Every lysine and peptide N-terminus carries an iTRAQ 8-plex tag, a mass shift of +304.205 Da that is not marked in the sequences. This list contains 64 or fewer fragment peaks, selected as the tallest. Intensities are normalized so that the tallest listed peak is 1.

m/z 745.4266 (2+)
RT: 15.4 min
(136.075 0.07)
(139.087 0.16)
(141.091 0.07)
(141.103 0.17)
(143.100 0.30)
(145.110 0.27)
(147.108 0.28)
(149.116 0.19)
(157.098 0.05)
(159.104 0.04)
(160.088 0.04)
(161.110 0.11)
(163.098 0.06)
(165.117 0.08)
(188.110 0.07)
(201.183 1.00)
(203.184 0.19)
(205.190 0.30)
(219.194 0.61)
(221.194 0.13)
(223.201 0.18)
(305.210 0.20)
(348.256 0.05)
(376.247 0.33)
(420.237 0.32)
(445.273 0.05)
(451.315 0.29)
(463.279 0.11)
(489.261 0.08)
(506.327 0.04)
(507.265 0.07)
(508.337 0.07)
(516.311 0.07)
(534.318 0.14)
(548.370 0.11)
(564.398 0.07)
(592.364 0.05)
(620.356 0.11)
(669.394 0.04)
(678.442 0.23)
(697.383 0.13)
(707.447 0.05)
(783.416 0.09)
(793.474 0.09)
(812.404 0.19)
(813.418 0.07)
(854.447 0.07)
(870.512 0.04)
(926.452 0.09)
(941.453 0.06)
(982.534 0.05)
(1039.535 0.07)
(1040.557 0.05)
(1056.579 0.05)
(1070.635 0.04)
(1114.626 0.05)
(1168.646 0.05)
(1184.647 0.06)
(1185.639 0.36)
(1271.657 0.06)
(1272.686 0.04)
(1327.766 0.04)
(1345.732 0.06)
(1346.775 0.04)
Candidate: DSLYAQGK
Estimated confidence: fairly high
Chemical formula: C52[13C]14H108N16[15N]2O20
Explained intensity: 19%
Observed mass: 1488.839 Da
Residues whose order the peaks leave open: none
Labelled peaks:
- imm. Y, 136.075
- tag ion, 305.210
- b1, 420.237
- y1, 451.315
- b2-H2O, 489.261
- b2, 507.265
- y2, 508.337
- a3, 592.364
- b3, 620.356
- y4, 707.447
- b4, 783.416
- b5, 854.447
- y5, 870.512
- b6, 982.534
- b7, 1039.535
- y7, 1070.635

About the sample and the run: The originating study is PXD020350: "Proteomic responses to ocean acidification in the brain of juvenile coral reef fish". Species of origin: Acanthochromis polyacanthus. The protease used was trypsin. The peptides were measured on Q Exactive HF.